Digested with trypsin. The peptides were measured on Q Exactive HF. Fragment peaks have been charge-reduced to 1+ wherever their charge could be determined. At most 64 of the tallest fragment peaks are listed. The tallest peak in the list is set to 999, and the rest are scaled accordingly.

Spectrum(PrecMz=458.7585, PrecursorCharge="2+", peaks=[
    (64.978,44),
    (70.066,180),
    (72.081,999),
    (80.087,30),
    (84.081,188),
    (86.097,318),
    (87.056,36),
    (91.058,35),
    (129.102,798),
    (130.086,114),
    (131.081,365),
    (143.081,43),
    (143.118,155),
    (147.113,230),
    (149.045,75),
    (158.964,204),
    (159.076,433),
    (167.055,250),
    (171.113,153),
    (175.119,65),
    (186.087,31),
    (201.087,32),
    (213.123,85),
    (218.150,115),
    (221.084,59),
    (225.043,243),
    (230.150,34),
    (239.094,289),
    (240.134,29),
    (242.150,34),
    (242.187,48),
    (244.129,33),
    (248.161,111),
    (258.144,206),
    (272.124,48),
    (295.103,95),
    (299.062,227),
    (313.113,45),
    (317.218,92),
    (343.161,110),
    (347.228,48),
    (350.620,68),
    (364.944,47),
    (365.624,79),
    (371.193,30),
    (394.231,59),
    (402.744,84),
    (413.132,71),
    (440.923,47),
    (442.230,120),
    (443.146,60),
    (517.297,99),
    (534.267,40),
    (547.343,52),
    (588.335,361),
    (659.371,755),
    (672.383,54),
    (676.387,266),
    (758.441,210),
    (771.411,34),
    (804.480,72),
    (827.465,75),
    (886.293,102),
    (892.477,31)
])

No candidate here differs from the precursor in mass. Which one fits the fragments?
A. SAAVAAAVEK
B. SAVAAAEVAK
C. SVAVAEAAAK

SAVAAAEVAK, listed as B. Matching the b and y ions to the spectrum gives 5 for A, 9 for B and 4 for C.

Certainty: confident
Fragment assignments: 72.08 -> Imm-V, 84.08 -> Imm-K-NH3, 129.10 -> y1-H2O, 130.09 -> y1-NH3, 131.08 -> a2, 143.08 -> int(AA), 143.12 -> int(AV-CO), 147.11 -> y1, 159.08 -> b2, 171.11 -> int(AV), 201.09 -> int(AE), 218.15 -> y2, 230.15 -> a3, 240.13 -> b3-H2O, 242.15 -> int(AVA), 258.14 -> b3, 272.12 -> int(AAE), 317.22 -> y3, 343.16 -> int(AAAE), 371.19 -> int(AAEV), 517.30 -> y5, 588.34 -> y6, 659.37 -> y7, 758.44 -> y8